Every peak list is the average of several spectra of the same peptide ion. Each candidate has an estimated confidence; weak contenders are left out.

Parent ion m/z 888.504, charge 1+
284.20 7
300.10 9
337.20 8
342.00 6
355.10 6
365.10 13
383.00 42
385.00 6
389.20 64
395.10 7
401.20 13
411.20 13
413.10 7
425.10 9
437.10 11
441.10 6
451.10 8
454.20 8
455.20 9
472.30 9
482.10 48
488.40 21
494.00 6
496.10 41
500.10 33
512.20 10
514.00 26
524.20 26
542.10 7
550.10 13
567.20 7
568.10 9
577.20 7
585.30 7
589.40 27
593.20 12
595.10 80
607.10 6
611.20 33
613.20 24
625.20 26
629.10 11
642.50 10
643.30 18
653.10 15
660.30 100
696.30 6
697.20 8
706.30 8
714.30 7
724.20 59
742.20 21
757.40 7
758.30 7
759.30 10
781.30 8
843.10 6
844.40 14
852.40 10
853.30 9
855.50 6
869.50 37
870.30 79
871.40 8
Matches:
- VEATVIEK (prob. 99%)
Monoisotopic mass: 887.4964 Da | Intensity explained: 51% | Bond coverage: 6 of 7
Fragment ions: y3 (389.20), y5 (589.40), y6 (660.30), b3 (300.10), b4 (401.20), b5 (500.10), b6 (613.20), b7 (742.20), b4-H2O (383.00), b5-H2O (482.10), b6-H2O (595.10), b7-H2O (724.20), a5 (472.30), precursor-H2O (870.30)

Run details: The origin of the sample is Rattus norvegicus. The experiment used CID for fragmentation. Fragment tolerance: 0.5 m/z.